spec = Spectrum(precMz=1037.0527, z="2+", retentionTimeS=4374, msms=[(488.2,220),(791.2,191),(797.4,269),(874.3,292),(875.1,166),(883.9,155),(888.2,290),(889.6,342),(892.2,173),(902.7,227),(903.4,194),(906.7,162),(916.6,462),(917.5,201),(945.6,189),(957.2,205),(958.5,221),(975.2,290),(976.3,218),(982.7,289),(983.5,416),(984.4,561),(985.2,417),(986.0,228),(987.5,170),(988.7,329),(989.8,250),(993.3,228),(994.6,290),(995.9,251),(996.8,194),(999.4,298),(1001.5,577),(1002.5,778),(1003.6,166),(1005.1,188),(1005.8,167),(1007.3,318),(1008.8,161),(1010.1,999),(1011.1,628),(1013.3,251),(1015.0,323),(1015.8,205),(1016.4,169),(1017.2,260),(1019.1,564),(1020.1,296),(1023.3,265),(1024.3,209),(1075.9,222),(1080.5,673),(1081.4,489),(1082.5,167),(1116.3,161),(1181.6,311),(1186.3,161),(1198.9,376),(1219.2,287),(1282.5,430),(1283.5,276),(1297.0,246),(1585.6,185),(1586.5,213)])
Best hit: (+57.02)-ALGGASGGYTTGPEPLVSLLR
Est. probability: 0.30
Precursor neutral mass: 2072.091 Da
Assignments: {"1080.5": "y10", "1081.4": "y10 13C", "916.6": "y19^2", "1282.5": "y12", "1181.6": "y11", "874.3": "b10-H2O", "975.2": "b11-H2O", "1283.5": "y12 13C", "797.4": "y7", "1023.3": "y9", "993.3": "b11", "488.2": "y4", "976.3": "b11-H2O 13C", "1586.5": "b17 13C", "1024.3": "y9 13C", "791.2": "b9", "1585.6": "b17", "892.2": "b10", "875.1": "b10-H2O 13C"}

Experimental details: Conditions of this sample: material: liver. Digestion: trypsin. Note that fragmentation was by CID. Fragment tolerance: 0.5 m/z.